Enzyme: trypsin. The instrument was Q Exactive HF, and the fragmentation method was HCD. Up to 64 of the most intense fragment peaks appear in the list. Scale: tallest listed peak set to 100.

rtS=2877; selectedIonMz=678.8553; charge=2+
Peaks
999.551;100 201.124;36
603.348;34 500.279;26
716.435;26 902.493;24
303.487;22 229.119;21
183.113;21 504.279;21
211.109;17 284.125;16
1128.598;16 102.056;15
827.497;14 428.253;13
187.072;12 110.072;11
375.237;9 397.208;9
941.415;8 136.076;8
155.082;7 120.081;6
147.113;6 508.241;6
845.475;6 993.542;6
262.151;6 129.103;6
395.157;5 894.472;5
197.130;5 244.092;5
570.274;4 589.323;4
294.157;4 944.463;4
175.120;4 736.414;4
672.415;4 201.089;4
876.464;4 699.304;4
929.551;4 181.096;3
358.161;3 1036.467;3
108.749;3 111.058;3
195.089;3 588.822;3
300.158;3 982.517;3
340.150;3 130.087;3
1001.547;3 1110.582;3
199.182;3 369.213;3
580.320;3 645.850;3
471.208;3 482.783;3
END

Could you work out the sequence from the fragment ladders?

In neutral form, the 2+ precursor at m/z 678.8553 has a mass of 1355.696 Da.

y series read C-terminus first; origin at water plus a proton (19.018):
y1 175.120: +156.102 = R
y2 262.151: +87.031 = S
y3 375.237: +113.086 = L/I
y4 504.279: +129.042 = E
y5 603.348: +99.069 = V
y6 716.435: +113.087 = L/I
y7 845.475: +129.040 = E
y8 902.493: +57.018 = G
y9 999.551: +97.058 = P
y10 1128.598: +129.047 = E
The last y ion falls 228.11 short of MH+, which corresponds to perhaps D + L/I, or E + V, or M + P, or N + N (order unknown)

b series (read from the N-terminus; start 1.007, a proton):
b2 229.119: +228.112 = perhaps D + L/I, or E + V, or M + P (order unknown)
b3 358.161: +129.042 = E

These steps get as far as [228.112]EPGELVELSR, leaving the gaps open. Each L may be isoleucine.

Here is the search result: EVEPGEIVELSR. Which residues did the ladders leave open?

228.112 Da is EV, whose residues add up to 228.111.
The peptide's calculated mass is 1355.693 Da.

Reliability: 0.99
Labelled peaks:
  102.056 a1+
  155.082 internal PG
  175.120 y1+
  187.072 internal GE
  201.124 a2+
  211.109 b2-H2O+
  229.119 b2+
  262.151 y2+
  284.125 internal EPG
  300.158 internal GEI
  340.150 b3-H2O+
  358.161 b3+
  375.237 y3+
  397.208 internal PGEI
  500.279 y9++
  504.279 y4+
  603.348 y5+
  716.435 y6+
  845.475 y7+
  902.493 y8+
  982.517 y9-NH3+
  999.551 y9+
  1110.582 y10-H2O+
  1128.598 y10+
Likely co-fragmented peptide: GHVFEENQVVGTPM[Oxidation]FVVK, 3+, precursor 678.34. Ions: y1+ 147.113, b2+ 195.089, b3+ 294.157, y6+ 736.414, y8+ 894.472, b8+ 941.415, y9+ 993.542